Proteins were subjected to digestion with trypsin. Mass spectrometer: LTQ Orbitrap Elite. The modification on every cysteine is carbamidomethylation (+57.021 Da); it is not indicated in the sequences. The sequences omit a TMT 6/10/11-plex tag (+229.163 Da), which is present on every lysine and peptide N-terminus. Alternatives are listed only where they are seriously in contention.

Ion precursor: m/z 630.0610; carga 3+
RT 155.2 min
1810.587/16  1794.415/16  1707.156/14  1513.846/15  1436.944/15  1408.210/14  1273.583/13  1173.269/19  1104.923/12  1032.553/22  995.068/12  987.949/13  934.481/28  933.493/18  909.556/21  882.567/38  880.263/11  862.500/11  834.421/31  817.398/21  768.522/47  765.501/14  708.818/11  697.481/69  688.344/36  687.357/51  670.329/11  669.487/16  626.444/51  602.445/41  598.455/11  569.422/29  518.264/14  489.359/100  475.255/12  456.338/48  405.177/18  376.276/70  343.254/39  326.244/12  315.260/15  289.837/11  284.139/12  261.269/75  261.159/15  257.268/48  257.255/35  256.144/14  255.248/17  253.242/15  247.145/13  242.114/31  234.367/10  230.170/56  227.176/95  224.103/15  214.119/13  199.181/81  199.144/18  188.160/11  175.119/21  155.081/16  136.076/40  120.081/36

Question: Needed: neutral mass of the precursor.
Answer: 1887.161 Da, i.e. (m/z − 1.00728) × 3.

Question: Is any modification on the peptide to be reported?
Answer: The answer is no.

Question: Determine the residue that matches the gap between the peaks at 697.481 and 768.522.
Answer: It works out to 71.041, which fits alanine (A) (residue mass 71.037).

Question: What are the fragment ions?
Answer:
y1+ +K: 376.276
y2+ +L: 489.359
y3+ +I: 602.445
y4+ +Y: 765.501
y6+ +GS: 909.556
b1+ +I: 343.254
b2+ +L: 456.338
b3+ +I: 569.422
b4+ +G: 626.444
b5+ +A: 697.481
b6+ +A: 768.522
b7+ +N: 882.567
a1+: 315.260
a5+: 669.487
internal-PGS-H2O: 224.103
internal-PGS: 242.114
internal-PGSY: 405.177
internal-PGSYI: 518.264
immonium Y: 136.076
intact tag: 230.170

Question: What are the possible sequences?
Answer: ILIGAANPGSYILK
Confidence: 0.99

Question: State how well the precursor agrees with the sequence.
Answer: +0.7 ppm, based on a calculated m/z of 630.0606.